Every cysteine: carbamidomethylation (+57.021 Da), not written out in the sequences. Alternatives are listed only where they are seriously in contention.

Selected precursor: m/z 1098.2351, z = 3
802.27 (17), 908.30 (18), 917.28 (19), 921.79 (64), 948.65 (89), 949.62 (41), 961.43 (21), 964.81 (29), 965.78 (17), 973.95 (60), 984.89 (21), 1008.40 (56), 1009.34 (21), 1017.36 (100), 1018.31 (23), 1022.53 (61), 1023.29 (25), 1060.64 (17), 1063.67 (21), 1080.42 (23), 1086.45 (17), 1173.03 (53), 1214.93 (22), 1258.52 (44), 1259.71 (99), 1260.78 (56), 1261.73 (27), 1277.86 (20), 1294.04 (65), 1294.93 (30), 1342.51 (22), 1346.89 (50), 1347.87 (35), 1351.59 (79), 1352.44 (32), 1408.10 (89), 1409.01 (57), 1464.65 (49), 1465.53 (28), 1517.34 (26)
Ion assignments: none made
Leading candidate: none found
Precursor neutral mass: 3291.683 Da

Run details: In terms of species, the sample is from Chlamydomonas reinhardtii. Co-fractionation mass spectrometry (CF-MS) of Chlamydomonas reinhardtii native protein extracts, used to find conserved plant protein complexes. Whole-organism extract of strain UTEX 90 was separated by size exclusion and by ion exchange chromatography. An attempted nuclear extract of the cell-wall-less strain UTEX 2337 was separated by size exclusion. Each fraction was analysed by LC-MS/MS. The sample: run type: fraction series; strain: UTEX 2337 (cell wall-less); material: whole cells; extract: nuclear extract (CelLytic PN kit); method: size exclusion fractionation (BioSep-SEC-s4000), Orbitrap Fusion; fraction: 27. Proteolytic enzyme: trypsin. Low-resolution MS/MS; allow 0.5 m/z on fragment masses.